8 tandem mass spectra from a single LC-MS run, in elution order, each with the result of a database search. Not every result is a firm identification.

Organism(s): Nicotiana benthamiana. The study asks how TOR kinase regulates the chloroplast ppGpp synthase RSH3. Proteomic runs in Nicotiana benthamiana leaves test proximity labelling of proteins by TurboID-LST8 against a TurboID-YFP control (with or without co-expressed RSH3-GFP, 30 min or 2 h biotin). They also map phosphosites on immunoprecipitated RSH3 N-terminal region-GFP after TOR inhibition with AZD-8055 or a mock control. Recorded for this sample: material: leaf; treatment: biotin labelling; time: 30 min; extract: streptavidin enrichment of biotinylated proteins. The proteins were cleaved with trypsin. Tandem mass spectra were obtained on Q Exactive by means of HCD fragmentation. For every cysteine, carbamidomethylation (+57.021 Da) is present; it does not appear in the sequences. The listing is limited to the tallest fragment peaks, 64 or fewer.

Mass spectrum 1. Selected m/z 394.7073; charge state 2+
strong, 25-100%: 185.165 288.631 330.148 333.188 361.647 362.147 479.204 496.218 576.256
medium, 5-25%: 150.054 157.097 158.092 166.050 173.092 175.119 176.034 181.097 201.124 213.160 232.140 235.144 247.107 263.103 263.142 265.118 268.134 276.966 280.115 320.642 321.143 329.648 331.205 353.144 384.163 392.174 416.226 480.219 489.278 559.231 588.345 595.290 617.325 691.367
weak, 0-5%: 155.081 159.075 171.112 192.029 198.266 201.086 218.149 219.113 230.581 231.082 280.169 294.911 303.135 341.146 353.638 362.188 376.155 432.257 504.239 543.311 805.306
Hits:
1) IVPSGCR (tentative, 60%)
2) something else (tentative, 40%)
Marked peaks:
y1-NH3 158.09
y1 175.12
a2 185.17
b2 213.16
y5-NH3++ 280.12
y5++ 288.63
y6-NH3++ 329.65
y3 392.17
y4 479.20
y5-NH3 559.23
y5 576.26

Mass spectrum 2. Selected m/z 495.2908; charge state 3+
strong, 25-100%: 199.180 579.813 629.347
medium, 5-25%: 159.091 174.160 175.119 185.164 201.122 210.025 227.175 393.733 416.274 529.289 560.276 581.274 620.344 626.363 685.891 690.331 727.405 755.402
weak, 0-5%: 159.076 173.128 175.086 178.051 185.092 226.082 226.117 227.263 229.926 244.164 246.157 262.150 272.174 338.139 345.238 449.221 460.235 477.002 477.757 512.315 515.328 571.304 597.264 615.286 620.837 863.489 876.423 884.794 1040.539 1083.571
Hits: no peptide assigned

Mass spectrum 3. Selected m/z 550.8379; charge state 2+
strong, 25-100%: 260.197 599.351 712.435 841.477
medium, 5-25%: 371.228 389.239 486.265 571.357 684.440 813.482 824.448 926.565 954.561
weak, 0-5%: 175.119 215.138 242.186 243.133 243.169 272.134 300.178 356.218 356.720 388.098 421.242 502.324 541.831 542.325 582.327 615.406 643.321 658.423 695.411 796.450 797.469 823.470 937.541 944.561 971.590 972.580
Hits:
1) GGGVIKSIEIK (leaning, 65%)
2) LSRELELLK (doubtful, 15%)
3) something else (doubtful, 20%)
Marked peaks (first sequence):
int. IE-CO 215.14
y2-H2O 242.19
int. IE 243.13
y2-NH3 243.17
y2 260.20
b7++ 300.18
int. IEI 356.22
b8++ 356.72
y3-H2O 371.23
y3 389.24
b9++ 421.24
y4 502.32
precursor-H2O++ 541.83
precursor-NH3++ 542.33
a7 571.36
b7-NH3 582.33
b7 599.35
a8 684.44
b8-NH3 695.41
b8 712.44
a9 813.48
b9-H2O 823.47
b9-NH3 824.45
b9 841.48
a10 926.57
b10-NH3 937.54
b10 954.56

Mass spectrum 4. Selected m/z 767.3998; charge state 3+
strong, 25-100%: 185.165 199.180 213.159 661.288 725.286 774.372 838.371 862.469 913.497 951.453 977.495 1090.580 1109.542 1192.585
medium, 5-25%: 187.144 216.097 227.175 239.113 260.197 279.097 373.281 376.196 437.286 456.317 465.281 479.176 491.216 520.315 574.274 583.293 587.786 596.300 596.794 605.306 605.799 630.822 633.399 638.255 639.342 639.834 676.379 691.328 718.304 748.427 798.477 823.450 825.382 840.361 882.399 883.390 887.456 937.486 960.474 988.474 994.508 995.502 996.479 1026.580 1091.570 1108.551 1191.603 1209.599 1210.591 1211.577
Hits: unassigned

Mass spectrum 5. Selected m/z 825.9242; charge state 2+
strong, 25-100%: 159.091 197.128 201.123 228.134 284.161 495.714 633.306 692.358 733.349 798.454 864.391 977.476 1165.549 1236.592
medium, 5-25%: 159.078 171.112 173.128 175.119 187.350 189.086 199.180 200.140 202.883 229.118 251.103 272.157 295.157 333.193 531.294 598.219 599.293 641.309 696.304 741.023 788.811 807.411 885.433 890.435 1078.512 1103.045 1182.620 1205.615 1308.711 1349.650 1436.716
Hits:
1) LTSLASTLMSDLQDR (confident, 99%)
Precursor error: +2.7 ppm; Cleavages seen: 10 of 14
Marked peaks:
int. AS 159.08
int. SL-CO 173.13
y1 175.12
int. TS 189.09
b2-H2O 197.13
int. SL 201.12
int. DL 229.12
b3-H2O 284.16
y4 531.29
y6 733.35
y7 864.39
y8 977.48
y9 1078.51
y10 1165.55
y11 1236.59
y12 1349.65
y13 1436.72

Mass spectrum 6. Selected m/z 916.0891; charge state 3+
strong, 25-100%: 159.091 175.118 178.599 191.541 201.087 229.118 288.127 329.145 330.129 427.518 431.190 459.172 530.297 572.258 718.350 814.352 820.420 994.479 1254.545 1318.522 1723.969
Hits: no reliable match

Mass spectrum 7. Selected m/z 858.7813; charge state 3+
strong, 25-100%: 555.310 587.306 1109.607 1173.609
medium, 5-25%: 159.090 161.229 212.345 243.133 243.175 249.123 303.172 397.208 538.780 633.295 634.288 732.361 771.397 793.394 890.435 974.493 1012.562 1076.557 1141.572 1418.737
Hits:
1) LTDNDLVLEQFLPPVSPM(+15.99)VAGFR (tentative, 60%)
2) something else (tentative, 40%)
Marked peaks:
int. LE 243.13
y7++ 397.21
y10++ 538.78
y11-CH4SO++ 555.31
y11++ 587.31
b7 771.40
y7 793.39
y10-CH4SO 1012.56
y10 1076.56
y11-CH4SO 1109.61
b10 1141.57
y11 1173.61

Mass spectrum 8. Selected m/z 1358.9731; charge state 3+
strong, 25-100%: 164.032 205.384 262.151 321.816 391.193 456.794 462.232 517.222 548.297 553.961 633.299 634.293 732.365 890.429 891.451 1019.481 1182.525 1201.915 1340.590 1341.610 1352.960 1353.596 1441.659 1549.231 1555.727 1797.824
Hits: unassigned